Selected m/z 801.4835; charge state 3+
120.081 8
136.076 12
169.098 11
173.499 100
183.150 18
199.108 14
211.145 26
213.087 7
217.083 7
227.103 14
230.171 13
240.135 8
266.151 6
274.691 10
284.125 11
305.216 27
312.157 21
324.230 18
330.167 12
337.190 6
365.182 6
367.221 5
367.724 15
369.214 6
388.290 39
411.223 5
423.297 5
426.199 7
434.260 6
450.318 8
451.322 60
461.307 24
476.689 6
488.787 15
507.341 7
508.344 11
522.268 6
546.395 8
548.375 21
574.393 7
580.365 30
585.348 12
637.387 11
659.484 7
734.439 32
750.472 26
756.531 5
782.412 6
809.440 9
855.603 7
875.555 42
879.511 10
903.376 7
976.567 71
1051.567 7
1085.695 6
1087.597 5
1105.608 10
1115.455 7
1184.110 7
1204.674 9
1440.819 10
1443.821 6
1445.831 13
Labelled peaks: 217.083 b2, 284.125 int(PEG), 305.216 whole tag, 312.157 b3-H2O, 324.230 int(PLL), 330.167 b3, 423.297 int(PLLV), 451.322 y1, 488.787 y6 2+, 580.365 y2, 659.484 int(IIK(tmtpro)), 750.472 y4, 756.531 int(IIK(tmtpro)P), 875.555 b5, 879.511 y5, 976.567 y6, 1085.695 b7, 1087.597 y7-H2O, 1105.608 y7, 1204.674 y8
Top candidate: DTIIK(tmtpro)PLLVEPEGLEK(tmtpro)
Estimated confidence: high, 99%
Modifications: a TMTpro tag on K5 and a TMTpro tag on K16; Calculated mass: 2401.4329 Da; Mass error: -1.8 ppm; Cleavages seen: 11 of 15; Protein match: Alpha-2-macroglobulin (A2M, Q7SIH1); Species: Bos taurus; Observed mass: 2401.429 Da; Order taken from the database: D1-T2, I4-K5, P6-L7, G13-L14

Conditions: The biological material was derived from Mus musculus. Digest: trypsin. Recorded with HCD fragmentation (instrument: Orbitrap Fusion).